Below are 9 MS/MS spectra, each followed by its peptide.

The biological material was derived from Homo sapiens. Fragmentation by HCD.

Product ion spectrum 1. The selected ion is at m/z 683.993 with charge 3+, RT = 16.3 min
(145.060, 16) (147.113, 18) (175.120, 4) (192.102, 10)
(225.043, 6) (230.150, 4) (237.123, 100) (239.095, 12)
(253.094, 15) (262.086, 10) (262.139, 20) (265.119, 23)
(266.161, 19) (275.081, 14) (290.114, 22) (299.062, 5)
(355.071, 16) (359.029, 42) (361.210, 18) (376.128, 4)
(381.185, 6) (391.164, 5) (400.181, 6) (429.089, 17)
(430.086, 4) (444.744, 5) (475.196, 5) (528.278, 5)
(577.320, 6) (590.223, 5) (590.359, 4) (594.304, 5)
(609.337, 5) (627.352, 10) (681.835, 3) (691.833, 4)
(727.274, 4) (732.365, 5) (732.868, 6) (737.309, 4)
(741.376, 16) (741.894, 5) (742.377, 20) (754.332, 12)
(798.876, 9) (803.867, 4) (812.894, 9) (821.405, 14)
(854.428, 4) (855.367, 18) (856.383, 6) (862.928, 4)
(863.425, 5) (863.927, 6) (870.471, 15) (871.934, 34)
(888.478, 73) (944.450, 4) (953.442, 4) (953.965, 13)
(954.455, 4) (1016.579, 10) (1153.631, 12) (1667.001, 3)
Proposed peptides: {"(+43.01)-TYTC(+57.02)NVDHKPSNTKVDK": "99%"}
PTMs: carbamylation on the N-terminus and carbamidomethylation on C4; Bond coverage: 11 of 16; Observed mass: 2048.957 Da; Residues whose order the peaks leave open: N5-D7, P10-N12, T13-K14
Peak labels:
- b(1), 145.060
- y(1), 147.113
- int(TK), 230.150
- int(YT-CO), 237.123
- int(DH), 253.094
- int(TC(+57.02)), 262.086
- y(2), 262.139
- int(YT), 265.119
- int(HK), 266.161
- int(C(+57.02)N), 275.081
- b(2)-H2O, 290.114
- y(3), 361.210
- int(TC(+57.02)N), 376.128
- int(DHK), 381.185
- b(3)-H2O, 391.164
- int(PSNT), 400.181
- y(8)²⁺, 444.744
- int(TC(+57.02)NV), 475.196
- int(PSNTK), 528.278
- y(10)²⁺, 577.320
- y(5), 590.359
- y(13)-NH3²⁺, 732.868
- y(13)²⁺, 741.376
- y(14)-NH3²⁺, 812.894
- y(14)²⁺, 821.405
- y(15)-H2O²⁺, 862.928
- y(15)-NH3²⁺, 863.425
- y(15)-NH3²⁺ isotope, 863.927
- y(8)-H2O, 870.471
- y(15)²⁺, 871.934
- y(8), 888.478
- y(16)-H2O²⁺, 944.450
- y(16)²⁺, 953.442
- y(9), 1016.579
- y(10), 1153.631

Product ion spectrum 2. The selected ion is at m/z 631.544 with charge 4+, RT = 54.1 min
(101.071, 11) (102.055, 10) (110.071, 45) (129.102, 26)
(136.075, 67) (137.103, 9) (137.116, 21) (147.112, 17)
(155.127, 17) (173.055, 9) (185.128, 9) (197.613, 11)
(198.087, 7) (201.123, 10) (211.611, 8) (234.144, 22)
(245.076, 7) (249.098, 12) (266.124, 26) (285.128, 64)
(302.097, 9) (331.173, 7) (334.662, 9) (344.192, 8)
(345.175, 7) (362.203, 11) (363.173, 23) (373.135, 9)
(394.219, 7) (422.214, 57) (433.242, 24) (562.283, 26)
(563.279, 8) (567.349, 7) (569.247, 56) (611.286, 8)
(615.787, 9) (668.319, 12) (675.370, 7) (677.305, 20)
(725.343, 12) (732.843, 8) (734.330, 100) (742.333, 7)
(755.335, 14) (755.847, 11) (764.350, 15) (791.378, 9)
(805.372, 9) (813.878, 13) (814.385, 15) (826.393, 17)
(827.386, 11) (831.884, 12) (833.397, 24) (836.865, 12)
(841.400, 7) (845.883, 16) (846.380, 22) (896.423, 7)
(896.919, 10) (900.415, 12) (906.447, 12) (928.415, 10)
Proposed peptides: {"RHQGVM(+15.99)VGMGQKDSYVGDEAQSK": "85%"}
PTMs: oxidation on M6; Bond coverage: 10 of 22; Observed mass: 2522.147 Da; Residues whose order the peaks leave open: R1-M6, V7-S14
Peak labels:
- Q immonium, 101.071
- E immonium, 102.055
- H immonium, 110.071
- y(1)-H2O, 129.102
- Y immonium, 136.075
- y(1), 147.112
- int(GD), 173.055
- y(2), 234.144
- int(DE), 245.076
- int(HQ), 266.124
- int(GDE), 302.097
- y(3)-H2O, 344.192
- y(3)-NH3, 345.175
- y(3), 362.203
- b(6)²⁺, 363.173
- int(GDEA), 373.135
- int(HQGV), 422.214
- y(4), 433.242
- y(5), 562.283
- y(6), 677.305
- b(6), 725.343
- y(7), 734.330
- b(14)-NH3²⁺, 755.847
- b(14)²⁺, 764.350
- y(8), 833.397
- b(15)²⁺, 845.883
- b(15)²⁺ isotope, 846.380

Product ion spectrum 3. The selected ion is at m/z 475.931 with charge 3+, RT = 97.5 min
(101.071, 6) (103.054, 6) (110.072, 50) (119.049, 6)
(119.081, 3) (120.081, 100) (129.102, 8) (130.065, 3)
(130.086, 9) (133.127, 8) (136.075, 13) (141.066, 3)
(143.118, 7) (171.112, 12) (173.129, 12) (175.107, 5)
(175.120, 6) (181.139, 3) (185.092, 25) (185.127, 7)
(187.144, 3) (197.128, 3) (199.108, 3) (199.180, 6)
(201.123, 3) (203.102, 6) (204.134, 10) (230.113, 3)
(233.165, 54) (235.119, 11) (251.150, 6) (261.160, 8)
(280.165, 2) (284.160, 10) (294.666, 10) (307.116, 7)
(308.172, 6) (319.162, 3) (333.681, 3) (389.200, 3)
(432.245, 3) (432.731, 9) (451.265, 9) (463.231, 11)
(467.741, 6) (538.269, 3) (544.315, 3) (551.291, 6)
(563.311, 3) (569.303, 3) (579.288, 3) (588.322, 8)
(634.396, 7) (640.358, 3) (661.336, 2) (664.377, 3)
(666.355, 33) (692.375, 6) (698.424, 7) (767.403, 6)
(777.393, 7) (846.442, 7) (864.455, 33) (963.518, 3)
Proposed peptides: {"FITTVPTPHLDGK": "99%"}
PTMs: none; Bond coverage: 9 of 12; Observed mass: 1424.771 Da; Residues whose order the peaks leave open: F1-I2, G12-K13
Peak labels:
- H immonium, 110.072
- F immonium, 120.081
- y(1)-H2O, 129.102
- y(1)-NH3, 130.086
- int(PT-CO), 171.112
- int(TV-CO), 173.129
- int(TT-CO), 175.107
- int(TT-H2O), 185.092
- int(VP), 197.128
- int(PT), 199.108
- int(TV), 201.123
- int(TT), 203.102
- y(2), 204.134
- a(2), 233.165
- int(PH), 235.119
- int(HL), 251.150
- b(2), 261.160
- y(3), 319.162
- y(6)²⁺, 333.681
- y(4), 432.245
- y(8)²⁺, 432.731
- int(PHLD), 463.231
- b(5)-H2O, 544.315
- y(5)-H2O, 551.291
- y(5), 569.303
- y(6), 666.355
- y(7), 767.403
- y(8)-H2O, 846.442
- y(8), 864.455
- y(9), 963.518

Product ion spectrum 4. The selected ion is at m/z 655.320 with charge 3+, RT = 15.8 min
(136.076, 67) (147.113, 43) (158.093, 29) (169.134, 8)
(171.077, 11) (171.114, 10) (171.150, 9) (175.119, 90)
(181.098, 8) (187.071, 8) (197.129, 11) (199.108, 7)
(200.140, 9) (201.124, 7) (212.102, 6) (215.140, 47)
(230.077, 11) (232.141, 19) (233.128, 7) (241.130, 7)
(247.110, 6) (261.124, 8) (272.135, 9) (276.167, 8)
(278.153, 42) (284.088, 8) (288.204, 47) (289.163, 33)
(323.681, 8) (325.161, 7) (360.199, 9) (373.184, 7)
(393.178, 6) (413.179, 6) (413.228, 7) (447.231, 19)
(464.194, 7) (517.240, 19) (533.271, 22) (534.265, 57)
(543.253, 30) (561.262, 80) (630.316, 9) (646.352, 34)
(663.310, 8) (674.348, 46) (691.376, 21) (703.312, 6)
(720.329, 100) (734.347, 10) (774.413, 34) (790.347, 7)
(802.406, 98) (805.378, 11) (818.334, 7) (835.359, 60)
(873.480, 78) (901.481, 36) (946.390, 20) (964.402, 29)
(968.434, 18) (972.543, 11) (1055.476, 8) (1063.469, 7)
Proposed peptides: {"TRDSTIQVVEN(+0.98)GESSQGR": "99%"}
PTMs: deamidation on N11; Bond coverage: 14 of 17; Observed mass: 1962.938 Da; Residues whose order the peaks leave open: T1-D3, S4-T5
Peak labels:
- y(1)-NH3, 158.093
- y(1), 175.119
- int(GE), 187.071
- int(TI-H2O), 197.129
- int(TI), 215.140
- y(2), 232.141
- b(2)-NH3, 241.130
- int(RD), 272.135
- y(3), 360.199
- b(3), 373.184
- y(4), 447.231
- y(5)-NH3, 517.240
- a(5), 533.271
- y(5), 534.265
- b(5)-H2O, 543.253
- b(5), 561.262
- a(6), 646.352
- y(6), 663.310
- b(6), 674.348
- y(7), 720.329
- a(7), 774.413
- b(7), 802.406
- y(8)-NH3, 818.334
- y(8), 835.359
- a(8), 873.480
- b(8), 901.481
- y(9)-H2O, 946.390
- y(9), 964.402
- y(10), 1063.469

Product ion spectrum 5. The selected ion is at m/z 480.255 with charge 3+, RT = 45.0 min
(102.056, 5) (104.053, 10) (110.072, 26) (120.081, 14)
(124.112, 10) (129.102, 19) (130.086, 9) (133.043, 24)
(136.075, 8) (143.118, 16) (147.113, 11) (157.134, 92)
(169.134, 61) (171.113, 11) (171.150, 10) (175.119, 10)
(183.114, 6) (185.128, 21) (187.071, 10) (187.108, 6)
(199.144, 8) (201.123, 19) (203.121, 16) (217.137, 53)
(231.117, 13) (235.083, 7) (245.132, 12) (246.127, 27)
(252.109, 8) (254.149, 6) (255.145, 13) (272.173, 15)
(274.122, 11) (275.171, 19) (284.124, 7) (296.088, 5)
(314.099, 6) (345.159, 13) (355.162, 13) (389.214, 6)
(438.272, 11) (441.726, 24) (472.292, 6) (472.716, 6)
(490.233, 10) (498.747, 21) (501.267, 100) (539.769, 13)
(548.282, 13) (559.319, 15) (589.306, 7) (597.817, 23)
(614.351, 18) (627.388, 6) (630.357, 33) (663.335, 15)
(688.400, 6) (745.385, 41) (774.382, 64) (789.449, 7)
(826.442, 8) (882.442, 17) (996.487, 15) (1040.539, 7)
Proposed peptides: {"IMVVNHDASSIPR": "99%"}
PTMs: none; Bond coverage: 11 of 12; Observed mass: 1437.743 Da; Residues whose order the peaks leave open: S10-I11
Peak labels:
- M immonium, 104.053
- H immonium, 110.072
- y(1), 175.119
- a(2), 217.137
- b(2), 245.132
- y(2)-NH3, 255.145
- y(2), 272.173
- y(8)²⁺, 441.726
- y(4), 472.292
- y(9)-NH3²⁺, 490.233
- y(9)²⁺, 498.747
- y(10)-NH3²⁺, 539.769
- y(10)²⁺, 548.282
- y(5), 559.319
- y(11)-NH3²⁺, 589.306
- y(11)²⁺, 597.817
- y(6), 630.357
- y(12)²⁺, 663.335
- y(7), 745.385
- y(8), 882.442
- y(9), 996.487

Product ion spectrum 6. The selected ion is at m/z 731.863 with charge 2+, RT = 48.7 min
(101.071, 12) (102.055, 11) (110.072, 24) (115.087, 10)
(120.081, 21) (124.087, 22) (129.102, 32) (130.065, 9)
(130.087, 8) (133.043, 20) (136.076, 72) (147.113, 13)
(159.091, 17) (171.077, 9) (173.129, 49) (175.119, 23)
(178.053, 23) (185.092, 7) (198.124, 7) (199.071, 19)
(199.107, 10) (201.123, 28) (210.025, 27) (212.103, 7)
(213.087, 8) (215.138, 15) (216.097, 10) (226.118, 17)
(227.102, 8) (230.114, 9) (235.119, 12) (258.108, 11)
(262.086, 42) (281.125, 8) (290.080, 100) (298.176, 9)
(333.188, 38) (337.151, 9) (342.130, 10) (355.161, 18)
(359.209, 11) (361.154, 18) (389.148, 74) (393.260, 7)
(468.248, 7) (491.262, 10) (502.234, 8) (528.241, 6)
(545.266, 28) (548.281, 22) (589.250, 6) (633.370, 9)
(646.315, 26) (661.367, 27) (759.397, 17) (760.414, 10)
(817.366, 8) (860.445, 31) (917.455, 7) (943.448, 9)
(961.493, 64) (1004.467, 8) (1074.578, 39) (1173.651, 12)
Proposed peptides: {"C(+57.02)EVLTTLTPDTGR": "99%"}
PTMs: carbamidomethylation on C1; Bond coverage: 9 of 12; Observed mass: 1461.711 Da; Residues whose order the peaks leave open: C1-E2, P9-D10, T11-G12
Peak labels:
- E immonium, 102.055
- a(1), 133.043
- y(1), 175.119
- int(PD-CO), 185.092
- int(TP), 199.107
- int(PD), 213.087
- int(LT), 215.138
- a(2), 262.086
- b(2), 290.080
- y(3), 333.188
- a(3), 361.154
- b(3), 389.148
- b(4), 502.234
- y(5)-NH3, 528.241
- y(5), 545.266
- y(6), 646.315
- y(7), 759.397
- y(8), 860.445
- y(9), 961.493
- y(10), 1074.578
- y(11), 1173.651

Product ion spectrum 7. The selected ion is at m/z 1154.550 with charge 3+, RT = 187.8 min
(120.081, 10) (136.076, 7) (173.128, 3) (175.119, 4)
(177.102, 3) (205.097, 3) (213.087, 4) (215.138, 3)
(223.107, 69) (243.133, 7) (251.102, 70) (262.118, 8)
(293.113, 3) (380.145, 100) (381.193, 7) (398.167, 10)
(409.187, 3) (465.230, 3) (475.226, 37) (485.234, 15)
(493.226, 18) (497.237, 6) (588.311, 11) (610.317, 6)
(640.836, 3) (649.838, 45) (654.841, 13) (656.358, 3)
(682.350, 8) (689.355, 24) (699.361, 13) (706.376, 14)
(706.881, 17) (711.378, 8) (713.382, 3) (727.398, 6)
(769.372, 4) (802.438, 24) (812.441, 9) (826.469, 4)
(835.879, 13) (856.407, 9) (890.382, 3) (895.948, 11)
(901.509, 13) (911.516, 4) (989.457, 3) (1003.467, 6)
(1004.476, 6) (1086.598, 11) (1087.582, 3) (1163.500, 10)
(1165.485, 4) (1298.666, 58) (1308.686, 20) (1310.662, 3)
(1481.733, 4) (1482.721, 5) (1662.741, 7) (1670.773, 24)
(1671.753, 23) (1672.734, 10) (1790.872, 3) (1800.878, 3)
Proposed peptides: {"(+42.01)-EQEMVRAAASSSPERSYELPDGQVITIGNER": "90%"}
PTMs: acetylation on the N-terminus; Bond coverage: 10 of 30; Observed mass: 3460.628 Da; Residues whose order the peaks leave open: E1-R15, S16-E18, P20-D21, G22-Q23, G28-E30
Peak labels:
- Y immonium, 136.076
- y(1), 175.119
- int(SYE), 380.145
- int(PDGQ), 398.167
- y(4), 475.226
- int(SYEL), 493.226
- int(PDGQV), 497.237
- y(5), 588.311
- int(PDGQVI), 610.317
- y(12)-H2O²⁺, 640.836
- y(12)²⁺, 649.838
- y(6), 689.355
- y(13)²⁺, 706.376
- y(13)²⁺ isotope, 706.881
- y(7), 802.438
- y(16)²⁺, 895.948
- y(8), 901.509
- y(10), 1086.598
- y(12), 1298.666
- b(15), 1671.753
- y(16), 1790.872

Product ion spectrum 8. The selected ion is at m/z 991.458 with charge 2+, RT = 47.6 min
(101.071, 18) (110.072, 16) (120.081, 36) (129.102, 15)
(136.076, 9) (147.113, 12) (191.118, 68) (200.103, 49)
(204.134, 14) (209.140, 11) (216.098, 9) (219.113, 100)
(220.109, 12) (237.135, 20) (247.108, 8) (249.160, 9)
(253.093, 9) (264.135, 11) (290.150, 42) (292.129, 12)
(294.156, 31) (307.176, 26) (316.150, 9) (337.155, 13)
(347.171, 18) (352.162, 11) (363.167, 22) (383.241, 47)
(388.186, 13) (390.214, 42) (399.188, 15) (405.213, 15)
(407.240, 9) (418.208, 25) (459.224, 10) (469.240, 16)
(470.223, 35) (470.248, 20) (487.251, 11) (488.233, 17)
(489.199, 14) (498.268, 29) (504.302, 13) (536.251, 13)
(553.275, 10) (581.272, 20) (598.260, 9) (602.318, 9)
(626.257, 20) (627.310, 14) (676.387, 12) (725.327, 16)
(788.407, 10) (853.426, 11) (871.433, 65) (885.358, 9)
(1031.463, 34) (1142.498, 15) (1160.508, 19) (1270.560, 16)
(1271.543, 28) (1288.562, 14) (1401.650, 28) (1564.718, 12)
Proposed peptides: {"AFAQYLQQ(+0.98)C(+57.02)PFEDHVK": "90%"}
PTMs: deamidation on Q8 and carbamidomethylation on C9; Bond coverage: 12 of 15; Observed mass: 1980.901 Da; Residues whose order the peaks leave open: A1-F2, P10-F11, H14-V15
Peak labels:
- Q immonium, 101.071
- H immonium, 110.072
- F immonium, 120.081
- y(1)-H2O, 129.102
- Y immonium, 136.076
- y(1), 147.113
- a(2), 191.118
- int(AQ), 200.103
- int(HV-CO), 209.140
- b(2), 219.113
- int(HV), 237.135
- int(DH), 253.093
- int(QY-CO), 264.135
- b(3), 290.150
- int(QY), 292.129
- int(FAQ), 347.171
- int(DHV), 352.162
- int(AQY), 363.167
- y(3), 383.241
- a(4), 390.214
- int(QYL), 405.213
- b(4), 418.208
- int(PFED), 489.199
- y(4), 498.268
- a(5), 553.275
- b(5), 581.272
- int(PFEDH), 626.257
- y(5), 627.310
- int(PFEDHV), 725.327
- y(7)-H2O, 853.426
- y(7), 871.433
- y(8), 1031.463
- y(9)-H2O, 1142.498
- y(9), 1160.508
- y(10)-H2O, 1270.560
- y(10)-NH3, 1271.543
- y(10), 1288.562
- y(11), 1401.650
- y(12), 1564.718

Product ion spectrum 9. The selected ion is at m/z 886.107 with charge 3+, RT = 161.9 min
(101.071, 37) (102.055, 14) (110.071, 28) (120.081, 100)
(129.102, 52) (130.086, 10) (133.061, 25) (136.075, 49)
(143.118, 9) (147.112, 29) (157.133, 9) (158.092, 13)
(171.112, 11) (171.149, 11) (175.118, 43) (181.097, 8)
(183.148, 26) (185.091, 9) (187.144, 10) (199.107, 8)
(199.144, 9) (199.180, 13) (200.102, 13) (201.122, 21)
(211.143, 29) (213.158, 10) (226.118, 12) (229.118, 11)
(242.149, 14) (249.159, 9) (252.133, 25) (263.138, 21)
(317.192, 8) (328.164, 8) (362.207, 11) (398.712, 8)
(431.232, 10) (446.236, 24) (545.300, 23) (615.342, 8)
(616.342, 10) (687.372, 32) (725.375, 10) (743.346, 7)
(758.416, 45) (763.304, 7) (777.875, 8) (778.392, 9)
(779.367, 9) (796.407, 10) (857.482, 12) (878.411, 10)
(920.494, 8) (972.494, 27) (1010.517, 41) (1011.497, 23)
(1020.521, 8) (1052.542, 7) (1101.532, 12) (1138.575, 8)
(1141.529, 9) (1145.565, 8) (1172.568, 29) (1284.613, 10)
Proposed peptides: {"PITGENLASC(+57.02)LQAQAEDVAAAVEAAR selected as M+1": "90%"}
PTMs: carbamidomethylation on C10; Bond coverage: 15 of 25; Observed mass: 2655.299 Da (M+1 peak); Residues whose order the peaks leave open: P1-I2, T3-L7, S9-Q12, A13-Q14
Peak labels:
- Q immonium, 101.071
- E immonium, 102.055
- y(1)-NH3, 158.092
- y(1), 175.118
- a(2), 183.148
- b(2), 211.143
- int(VAA), 242.149
- y(3), 317.192
- y(4), 446.236
- y(5), 545.300
- y(6), 616.342
- y(7), 687.372
- b(7), 725.375
- y(8), 758.416
- b(8)-H2O, 778.392
- b(8), 796.407
- y(9), 857.482
- y(17)-NH3²⁺, 878.411
- y(10), 972.494
- y(11), 1101.532
- b(11)-H2O, 1138.575
- y(12), 1172.568
- b(12), 1284.613